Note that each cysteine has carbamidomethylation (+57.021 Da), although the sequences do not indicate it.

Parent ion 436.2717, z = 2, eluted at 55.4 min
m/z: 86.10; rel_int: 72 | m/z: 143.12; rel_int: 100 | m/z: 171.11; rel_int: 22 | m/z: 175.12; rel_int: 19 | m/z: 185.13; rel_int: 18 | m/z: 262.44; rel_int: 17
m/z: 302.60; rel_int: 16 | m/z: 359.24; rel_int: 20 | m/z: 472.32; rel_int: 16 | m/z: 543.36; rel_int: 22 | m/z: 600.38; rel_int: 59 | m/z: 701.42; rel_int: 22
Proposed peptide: GLTGAILAR
Certainty: 0.99
PTMs: none; Elemental formula: C38H70N12O11; Calculated mass: 870.5287 Da; Cleavages seen: 6 of 8; Precursor neutral mass: 870.529 Da
Marked peaks: 175.12 y1 | 359.24 y3 | 472.32 y4 | 543.36 y5 | 600.38 y6 | 171.11 b2 | 143.12 a2 | 185.13 internal AI | 86.10 immonium L/I

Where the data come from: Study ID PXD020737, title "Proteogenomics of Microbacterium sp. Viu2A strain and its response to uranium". The sample derives from Microbacterium sp. Protein digestion was performed with trypsin. The mass spectrometer used for acquisition was Q Exactive HF.